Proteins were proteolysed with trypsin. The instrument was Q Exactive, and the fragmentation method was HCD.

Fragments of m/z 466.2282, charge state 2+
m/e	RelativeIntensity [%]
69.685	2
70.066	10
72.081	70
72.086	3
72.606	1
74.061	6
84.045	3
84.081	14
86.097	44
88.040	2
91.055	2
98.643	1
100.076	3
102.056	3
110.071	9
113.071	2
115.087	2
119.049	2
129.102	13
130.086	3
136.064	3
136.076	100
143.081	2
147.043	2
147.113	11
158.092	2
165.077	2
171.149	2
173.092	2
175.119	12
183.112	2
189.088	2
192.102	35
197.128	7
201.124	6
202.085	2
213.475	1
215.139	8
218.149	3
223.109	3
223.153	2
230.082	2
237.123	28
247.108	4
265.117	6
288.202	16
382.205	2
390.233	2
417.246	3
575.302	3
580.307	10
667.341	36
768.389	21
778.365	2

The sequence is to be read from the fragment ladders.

Precursor m/z 466.2282, charge 2+, neutral mass 930.442 Da.

Take water plus a proton (19.018) as the start and read the y series from the C-terminus:
y1 175.119: +156.101 = R
y2 288.202: +113.083 = L/I
y3 417.246: +129.044 = E
y4 580.307: +163.061 = Y
y5 667.341: +87.034 = S
y6 768.389: +101.048 = T
The gap from the last y ion to the whole peptide (MH+) is 163.06, which corresponds to Y

The peptide that matches is YTSYELR, with a calculated mass of 930.445 Da. The masses do not tell L from I, so that choice is not read from the ladders.

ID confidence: near certain
Fragment ions:
74.061 → Imm-T
84.045 → Imm-E-H2O
86.097 → Imm-L/I
102.056 → Imm-E
136.076 → Imm-Y
158.092 → y1-NH3
175.119 → y1
189.088 → int(TS)
237.123 → a2
247.108 → b2-H2O
265.117 → b2
288.202 → y2
417.246 → y3
580.307 → y4
667.341 → y5
768.389 → y6